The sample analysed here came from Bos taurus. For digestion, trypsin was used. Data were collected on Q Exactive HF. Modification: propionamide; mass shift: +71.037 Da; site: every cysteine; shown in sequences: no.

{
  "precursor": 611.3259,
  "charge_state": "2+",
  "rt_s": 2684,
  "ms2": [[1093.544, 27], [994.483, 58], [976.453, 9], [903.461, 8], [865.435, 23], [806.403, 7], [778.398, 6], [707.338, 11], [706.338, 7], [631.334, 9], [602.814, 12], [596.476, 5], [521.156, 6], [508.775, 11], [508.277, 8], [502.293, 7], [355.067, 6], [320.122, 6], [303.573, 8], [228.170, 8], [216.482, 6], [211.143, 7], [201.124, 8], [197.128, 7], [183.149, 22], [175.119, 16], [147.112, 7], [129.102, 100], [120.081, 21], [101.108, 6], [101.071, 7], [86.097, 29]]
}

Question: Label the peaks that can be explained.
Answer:
m/z 175.119: y1
m/z 502.293: y4
m/z 631.334: y5
m/z 778.398: y6
m/z 865.435: y7
m/z 994.483: y8
m/z 1093.544: y9
m/z 228.170: b2
m/z 976.453: y8-18
m/z 211.143: b2-17
m/z 101.108: a1
m/z 602.814: p-17^2
m/z 120.081: imm F

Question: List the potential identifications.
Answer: {"KVESFEEVVR": "very high"}

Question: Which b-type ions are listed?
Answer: b2.

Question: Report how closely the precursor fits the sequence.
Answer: The theoretical value, m/z 611.3273, yields a relative error of -2.3 ppm.